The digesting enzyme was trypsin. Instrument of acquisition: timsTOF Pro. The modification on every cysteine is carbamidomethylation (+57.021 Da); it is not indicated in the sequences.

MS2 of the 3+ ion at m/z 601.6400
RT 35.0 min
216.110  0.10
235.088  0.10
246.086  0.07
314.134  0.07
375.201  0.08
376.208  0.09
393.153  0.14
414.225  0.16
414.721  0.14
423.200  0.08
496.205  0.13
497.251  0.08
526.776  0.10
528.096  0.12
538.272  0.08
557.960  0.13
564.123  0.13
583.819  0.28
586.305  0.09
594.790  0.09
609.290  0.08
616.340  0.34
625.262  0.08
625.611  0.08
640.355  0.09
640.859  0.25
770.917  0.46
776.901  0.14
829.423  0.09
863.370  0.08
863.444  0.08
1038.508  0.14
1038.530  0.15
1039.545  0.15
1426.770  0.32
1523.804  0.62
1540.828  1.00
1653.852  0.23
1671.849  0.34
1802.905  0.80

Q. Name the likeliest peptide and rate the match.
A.
  MMNFIKPNPNPSEKR, 99%

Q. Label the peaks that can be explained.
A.
int. PSE 314.13
int. NFI 375.20
y7++ 414.23
b7-NH3++ 423.20
y14+++ 557.96
y10++ 583.82
y5 616.34
y11++ 640.36
y13++ 770.92
y9 1038.53
y12 1426.77
y13-NH3 1523.80
y13 1540.83
y14-H2O 1653.85
y14 1671.85
precursor 1802.91